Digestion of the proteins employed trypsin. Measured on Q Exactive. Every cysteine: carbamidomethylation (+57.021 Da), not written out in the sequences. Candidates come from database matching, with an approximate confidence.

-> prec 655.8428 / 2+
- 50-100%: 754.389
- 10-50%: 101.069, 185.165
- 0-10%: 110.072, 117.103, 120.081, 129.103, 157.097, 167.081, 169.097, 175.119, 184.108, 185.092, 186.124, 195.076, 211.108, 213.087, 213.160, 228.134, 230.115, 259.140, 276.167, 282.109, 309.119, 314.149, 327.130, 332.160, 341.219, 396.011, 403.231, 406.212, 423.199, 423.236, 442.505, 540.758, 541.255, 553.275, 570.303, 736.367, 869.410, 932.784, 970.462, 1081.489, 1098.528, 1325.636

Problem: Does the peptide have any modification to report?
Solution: No, there is none to report.

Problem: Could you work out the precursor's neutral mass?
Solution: In daltons, 1309.671, from (m/z − 1.00728) × 2.

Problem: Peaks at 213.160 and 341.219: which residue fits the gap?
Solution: The gap comes to 128.059. The residue that fits is glutamine (Q), residue mass 128.059.

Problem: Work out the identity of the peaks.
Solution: 175.119 y1, 276.167 y2, 423.236 y3, 570.303 y4, 754.389 y6, 869.410 y7, 970.462 y8, 1098.528 y9, 213.160 b2, 341.219 b3, 259.140 y2-NH3, 406.212 y3-NH3, 553.275 y4-NH3, 1081.489 y9-NH3, 540.758 y9-H2O++, 541.255 y9-NH3++, 185.165 a2, 157.097 internal PS-CO, 167.081 internal PS-H2O, 185.092 internal PS, 213.087 internal DP, 228.134 internal VQ, 230.115 internal QT, 314.149 internal PSF-H2O, 332.160 internal PSF, 120.081 F immonium

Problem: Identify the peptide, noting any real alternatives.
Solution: IVQTDPSFFTR
Est. probability: 0.99

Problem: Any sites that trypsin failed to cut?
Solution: No missed cleavages.